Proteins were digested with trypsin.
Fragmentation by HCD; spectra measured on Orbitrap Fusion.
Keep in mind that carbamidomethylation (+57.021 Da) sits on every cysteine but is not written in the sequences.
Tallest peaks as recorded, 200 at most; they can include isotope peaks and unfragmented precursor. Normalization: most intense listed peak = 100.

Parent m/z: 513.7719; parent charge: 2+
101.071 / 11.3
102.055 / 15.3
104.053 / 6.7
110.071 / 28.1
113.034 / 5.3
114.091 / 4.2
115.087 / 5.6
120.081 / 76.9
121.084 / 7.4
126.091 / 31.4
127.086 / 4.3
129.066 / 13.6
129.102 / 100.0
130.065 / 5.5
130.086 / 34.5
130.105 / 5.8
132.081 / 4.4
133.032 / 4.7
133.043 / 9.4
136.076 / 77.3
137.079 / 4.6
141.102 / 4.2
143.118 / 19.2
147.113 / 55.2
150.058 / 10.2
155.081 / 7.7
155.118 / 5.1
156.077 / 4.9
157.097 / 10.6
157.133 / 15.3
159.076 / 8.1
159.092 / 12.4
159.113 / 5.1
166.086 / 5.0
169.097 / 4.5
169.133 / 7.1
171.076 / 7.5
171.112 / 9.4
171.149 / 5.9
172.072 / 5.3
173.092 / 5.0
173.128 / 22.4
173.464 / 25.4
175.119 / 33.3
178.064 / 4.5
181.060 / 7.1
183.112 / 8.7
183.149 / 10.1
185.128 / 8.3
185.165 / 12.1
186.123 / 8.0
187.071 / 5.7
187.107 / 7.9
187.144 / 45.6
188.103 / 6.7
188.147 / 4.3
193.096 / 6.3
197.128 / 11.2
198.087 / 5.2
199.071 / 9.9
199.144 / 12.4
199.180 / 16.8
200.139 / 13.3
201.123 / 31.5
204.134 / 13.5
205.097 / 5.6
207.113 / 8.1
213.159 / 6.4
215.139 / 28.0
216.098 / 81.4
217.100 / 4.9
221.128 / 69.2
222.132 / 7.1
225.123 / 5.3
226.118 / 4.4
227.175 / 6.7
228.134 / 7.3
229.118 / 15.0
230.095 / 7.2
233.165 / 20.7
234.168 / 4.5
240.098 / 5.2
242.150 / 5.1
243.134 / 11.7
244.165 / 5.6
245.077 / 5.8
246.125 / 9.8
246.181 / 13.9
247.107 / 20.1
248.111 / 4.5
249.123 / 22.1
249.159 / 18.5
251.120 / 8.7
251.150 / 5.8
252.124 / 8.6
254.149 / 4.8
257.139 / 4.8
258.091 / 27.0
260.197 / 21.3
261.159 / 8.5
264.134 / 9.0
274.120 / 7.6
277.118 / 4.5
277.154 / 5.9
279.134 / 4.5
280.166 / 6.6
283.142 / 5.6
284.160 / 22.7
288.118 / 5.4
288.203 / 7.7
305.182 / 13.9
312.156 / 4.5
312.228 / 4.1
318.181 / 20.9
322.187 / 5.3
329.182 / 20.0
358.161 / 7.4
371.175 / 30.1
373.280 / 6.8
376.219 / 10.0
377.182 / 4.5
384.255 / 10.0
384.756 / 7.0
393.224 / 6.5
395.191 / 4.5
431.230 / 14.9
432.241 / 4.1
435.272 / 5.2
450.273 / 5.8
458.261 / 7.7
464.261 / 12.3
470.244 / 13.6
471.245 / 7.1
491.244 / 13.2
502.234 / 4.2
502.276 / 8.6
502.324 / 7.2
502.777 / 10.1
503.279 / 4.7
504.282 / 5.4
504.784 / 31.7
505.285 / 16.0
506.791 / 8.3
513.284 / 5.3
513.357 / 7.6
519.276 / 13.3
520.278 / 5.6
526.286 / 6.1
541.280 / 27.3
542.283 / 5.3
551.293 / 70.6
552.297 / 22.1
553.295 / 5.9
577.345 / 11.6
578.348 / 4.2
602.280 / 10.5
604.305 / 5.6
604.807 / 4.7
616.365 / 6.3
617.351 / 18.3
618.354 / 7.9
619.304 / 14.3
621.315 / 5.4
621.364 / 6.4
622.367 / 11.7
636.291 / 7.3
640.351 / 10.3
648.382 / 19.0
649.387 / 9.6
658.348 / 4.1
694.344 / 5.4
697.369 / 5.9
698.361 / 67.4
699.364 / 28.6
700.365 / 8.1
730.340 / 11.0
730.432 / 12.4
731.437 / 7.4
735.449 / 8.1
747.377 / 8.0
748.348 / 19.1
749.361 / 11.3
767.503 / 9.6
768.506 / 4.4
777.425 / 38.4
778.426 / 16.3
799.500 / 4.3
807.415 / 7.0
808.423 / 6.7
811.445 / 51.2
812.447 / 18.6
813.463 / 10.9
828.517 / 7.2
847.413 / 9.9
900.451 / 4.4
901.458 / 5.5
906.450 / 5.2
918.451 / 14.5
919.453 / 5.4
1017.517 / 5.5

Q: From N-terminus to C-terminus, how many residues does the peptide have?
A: 9 residues.

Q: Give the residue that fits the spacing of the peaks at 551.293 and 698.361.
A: Between the peaks lies a gap of 147.068, matching phenylalanine (F), for which the residue mass is 147.068.

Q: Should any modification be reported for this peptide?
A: The answer is no.

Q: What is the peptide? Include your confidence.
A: TNLFSAAFR
Estimated confidence: 0.99

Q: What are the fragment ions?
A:
- 120.08: immonium F
- 121.08: immonium F M+1
- 175.12: y1+
- 188.10: a2+
- 198.09: b2-H2O+
- 199.07: b2-NH3+
- 216.10: b2+
- 217.10: b2+ M+1
- 312.16: b3-NH3+
- 322.19: y2+
- 329.18: b3+
- 377.18: internal FSAA
- 393.22: y3+
- 464.26: y4+
- 551.29: y5+
- 552.30: y5+ M+1
- 553.30: y5+ M+2
- 698.36: y6+
- 699.36: y6+ M+1
- 700.37: y6+ M+2
- 811.45: y7+
- 812.45: y7+ M+1

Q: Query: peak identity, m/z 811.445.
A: The signal at m/z 811.445 corresponds to y7+, namely the last 7 residues (LFSAAFR), charge 1+.

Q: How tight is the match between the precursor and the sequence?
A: The error is -0.2 ppm relative to the theoretical m/z of 513.7720.

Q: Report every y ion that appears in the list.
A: y1, y2, y3, y4, y5, y6 and y7.

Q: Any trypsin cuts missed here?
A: No missed cleavages.